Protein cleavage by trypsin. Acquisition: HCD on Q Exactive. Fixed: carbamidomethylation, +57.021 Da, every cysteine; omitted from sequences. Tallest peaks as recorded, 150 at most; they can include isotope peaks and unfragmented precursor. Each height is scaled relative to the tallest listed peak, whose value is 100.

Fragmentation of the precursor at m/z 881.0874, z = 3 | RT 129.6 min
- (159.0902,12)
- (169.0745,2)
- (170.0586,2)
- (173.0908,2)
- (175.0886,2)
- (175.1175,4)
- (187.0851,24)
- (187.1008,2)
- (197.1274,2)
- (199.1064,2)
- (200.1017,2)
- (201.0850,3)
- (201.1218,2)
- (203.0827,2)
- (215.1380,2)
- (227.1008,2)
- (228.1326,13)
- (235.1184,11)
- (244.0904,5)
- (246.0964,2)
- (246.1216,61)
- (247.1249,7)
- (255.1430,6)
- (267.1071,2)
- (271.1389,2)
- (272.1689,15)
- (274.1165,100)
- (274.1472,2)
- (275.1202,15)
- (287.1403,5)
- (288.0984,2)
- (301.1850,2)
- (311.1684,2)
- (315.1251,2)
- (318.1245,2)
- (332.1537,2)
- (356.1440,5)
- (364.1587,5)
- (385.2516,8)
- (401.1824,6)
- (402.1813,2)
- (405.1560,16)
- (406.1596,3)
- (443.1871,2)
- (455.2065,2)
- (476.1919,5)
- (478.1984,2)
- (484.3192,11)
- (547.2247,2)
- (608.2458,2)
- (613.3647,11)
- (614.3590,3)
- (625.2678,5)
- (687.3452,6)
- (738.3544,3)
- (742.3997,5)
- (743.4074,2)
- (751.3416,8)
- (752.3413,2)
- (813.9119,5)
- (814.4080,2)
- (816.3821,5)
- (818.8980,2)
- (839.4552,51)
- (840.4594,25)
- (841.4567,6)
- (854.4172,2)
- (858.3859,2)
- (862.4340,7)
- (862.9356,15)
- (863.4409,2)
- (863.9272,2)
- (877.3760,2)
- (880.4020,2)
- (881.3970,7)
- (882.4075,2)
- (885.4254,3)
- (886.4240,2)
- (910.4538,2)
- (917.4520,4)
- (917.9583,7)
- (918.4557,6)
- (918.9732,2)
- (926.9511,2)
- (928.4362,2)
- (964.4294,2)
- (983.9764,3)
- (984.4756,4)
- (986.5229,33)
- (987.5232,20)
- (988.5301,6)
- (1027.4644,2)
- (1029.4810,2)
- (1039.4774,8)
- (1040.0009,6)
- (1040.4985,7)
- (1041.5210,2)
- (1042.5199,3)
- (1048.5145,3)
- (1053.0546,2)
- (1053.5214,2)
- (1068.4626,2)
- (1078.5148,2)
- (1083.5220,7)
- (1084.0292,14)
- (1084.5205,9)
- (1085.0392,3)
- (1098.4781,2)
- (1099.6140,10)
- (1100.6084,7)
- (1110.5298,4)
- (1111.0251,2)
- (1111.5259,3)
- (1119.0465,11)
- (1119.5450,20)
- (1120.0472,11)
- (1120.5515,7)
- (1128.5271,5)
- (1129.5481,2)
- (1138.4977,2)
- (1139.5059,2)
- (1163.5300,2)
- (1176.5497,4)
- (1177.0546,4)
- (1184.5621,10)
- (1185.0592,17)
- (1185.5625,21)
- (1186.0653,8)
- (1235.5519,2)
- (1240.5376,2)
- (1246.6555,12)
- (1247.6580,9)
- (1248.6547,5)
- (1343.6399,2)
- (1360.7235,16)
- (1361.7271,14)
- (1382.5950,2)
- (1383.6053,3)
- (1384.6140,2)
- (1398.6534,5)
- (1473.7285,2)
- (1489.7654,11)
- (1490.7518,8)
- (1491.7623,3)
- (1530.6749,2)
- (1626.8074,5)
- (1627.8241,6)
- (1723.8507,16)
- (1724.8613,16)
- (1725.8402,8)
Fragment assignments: 175.1175 [y1 +R], 272.1689 [y2 +P], 385.2516 [y3 +L], 484.3192 [y4 +V], 613.3647 [y5 +E], 742.3997 [y6 +E], 839.4552 [y7 +P], 986.5229 [y8 +F], 1099.6140 [y9 +I], 1246.6555 [y10 +F], 1360.7235 [y11 +N], 1489.7654 [y12 +E], 1626.8074 [y13 +H], 813.9119 [y13++], 1723.8507 [y14 +P], 862.4340 [y14++], 983.9764 [y16++ +DQ], 1083.5220 [y18++ +AQ], 1119.0465 [y19++ +A], 1184.5621 [y20++ +M], 274.1165 [b2 +SW], 405.1560 [b3 +M], 476.1919 [b4 +A], 547.2247 [b5 +A], 255.1430 [y2-NH3], 917.4520 [y15-H2O++], 917.9583 [y15-NH3++], 1110.5298 [y19-NH3++], 246.1216 [a2], 175.0886 [MA-CO internal], 199.1064 [PE-CO internal], 200.1017 [AQ internal], 203.0827 [MA internal], 227.1008 [PE internal], 235.1184 [PH internal], 244.0904 [QD internal], 267.1071 [HE internal], 271.1389 [AAQ internal], 315.1251 [AQD internal], 318.1245 [WM internal], 356.1440 [PEE internal], 364.1587 [PHE internal], 443.1871 [AQDQ internal], 455.2065 [PEEV internal], 478.1984 [DQPH internal], 625.2678 [PHENF internal], 738.3544 [PHENFI internal], 159.0902 [imm(W)], 247.1249 [a2 isotope], 275.1202 [b2 isotope], 406.1596 [b3 isotope], 743.4074 [y6 isotope], 814.4080 [y13++ isotope], 840.4594 [y7 isotope], 841.4567 [y7 2nd isotope], 862.9356 [y14++ isotope], 863.4409 [y14++ 2nd isotope], 918.4557 [y15-NH3++ isotope], 984.4756 [y16++ isotope], 987.5232 [y8 isotope], 988.5301 [y8 2nd isotope], 1084.0292 [y18++ isotope], 1100.6084 [y9 isotope], 1111.0251 [y19-NH3++ isotope], 1111.5259 [y19-NH3++ 2nd isotope], 1119.5450 [y19++ isotope], 1120.0472 [y19++ 2nd isotope], 1120.5515 [y19++ 3rd isotope], 1185.0592 [y20++ isotope], 1185.5625 [y20++ 2nd isotope], 1186.0653 [y20++ 3rd isotope], 1247.6580 [y10 isotope], 1248.6547 [y10 2nd isotope], 1361.7271 [y11 isotope], 1627.8241 [y13 isotope], 1724.8613 [y14 isotope]
Plausible peptides:
- SWMAAQDQPHENFIFPEEVLPR (prob. 0.99)
Elemental formula: C120H173N31O35S
Explained intensity: 76%